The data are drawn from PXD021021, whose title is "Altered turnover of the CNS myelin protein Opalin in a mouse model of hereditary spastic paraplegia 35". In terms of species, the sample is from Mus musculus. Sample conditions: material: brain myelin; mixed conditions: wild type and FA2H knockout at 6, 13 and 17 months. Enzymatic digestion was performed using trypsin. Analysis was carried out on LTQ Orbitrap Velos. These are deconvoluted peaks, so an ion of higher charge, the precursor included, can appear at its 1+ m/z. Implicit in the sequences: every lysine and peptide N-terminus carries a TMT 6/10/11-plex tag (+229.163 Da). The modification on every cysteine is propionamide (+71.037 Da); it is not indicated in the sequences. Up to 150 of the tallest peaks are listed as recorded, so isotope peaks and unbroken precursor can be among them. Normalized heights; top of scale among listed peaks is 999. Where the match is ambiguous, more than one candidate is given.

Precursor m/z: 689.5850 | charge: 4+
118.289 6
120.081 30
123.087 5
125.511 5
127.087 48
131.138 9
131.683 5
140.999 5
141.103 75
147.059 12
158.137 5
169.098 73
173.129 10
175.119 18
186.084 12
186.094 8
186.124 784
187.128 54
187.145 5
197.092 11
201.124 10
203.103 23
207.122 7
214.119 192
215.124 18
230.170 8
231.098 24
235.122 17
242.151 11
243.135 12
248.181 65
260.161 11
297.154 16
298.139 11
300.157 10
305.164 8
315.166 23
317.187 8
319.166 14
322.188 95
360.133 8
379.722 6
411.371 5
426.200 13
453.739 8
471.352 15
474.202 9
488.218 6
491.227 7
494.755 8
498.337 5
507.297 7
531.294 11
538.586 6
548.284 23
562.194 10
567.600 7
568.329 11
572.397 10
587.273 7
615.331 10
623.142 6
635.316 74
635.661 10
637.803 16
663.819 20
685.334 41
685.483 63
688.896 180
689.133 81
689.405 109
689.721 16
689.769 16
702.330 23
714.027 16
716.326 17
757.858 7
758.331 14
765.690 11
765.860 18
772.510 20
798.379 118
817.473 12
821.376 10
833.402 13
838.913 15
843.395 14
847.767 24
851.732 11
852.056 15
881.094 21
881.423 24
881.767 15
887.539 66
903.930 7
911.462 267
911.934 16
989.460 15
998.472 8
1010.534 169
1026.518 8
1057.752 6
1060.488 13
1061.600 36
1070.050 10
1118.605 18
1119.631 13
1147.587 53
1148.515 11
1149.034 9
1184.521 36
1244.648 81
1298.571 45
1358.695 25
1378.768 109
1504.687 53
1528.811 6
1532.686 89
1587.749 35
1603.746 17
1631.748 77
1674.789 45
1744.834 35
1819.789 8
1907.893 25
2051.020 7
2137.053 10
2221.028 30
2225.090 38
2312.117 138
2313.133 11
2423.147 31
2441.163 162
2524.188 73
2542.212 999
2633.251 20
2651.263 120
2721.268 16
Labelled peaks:
120.081  imm(F)
131.138  reporter
175.119  y1+
230.170  tag ion
305.164  y2-NH3+
322.188  y2+
548.284  y4+
635.316  y5+
685.334  precursor-NH3++++
798.379  y6+
911.462  y7+
989.460  y18-H2O++
998.472  y18++
1010.534  y8+
1147.587  y9+
1148.515  y21-NH3++
1244.648  y10+
1358.695  y11+
1587.749  y14+
1674.789  y15+
Best candidate: NVTESSSFSGGDNPHVLYSPEFR
Confidence: confident, 99%
Lower-ranked matches: -
PTMs: only the fixed ones; Chemical formula: C118[13C]4H180N31[15N]O41; Explained intensity: 19%; Bond coverage: 13 of 22; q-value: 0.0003; Protein match: Myelin-associated glycoprotein (Mag, P20917); Precursor neutral mass: 2754.311 Da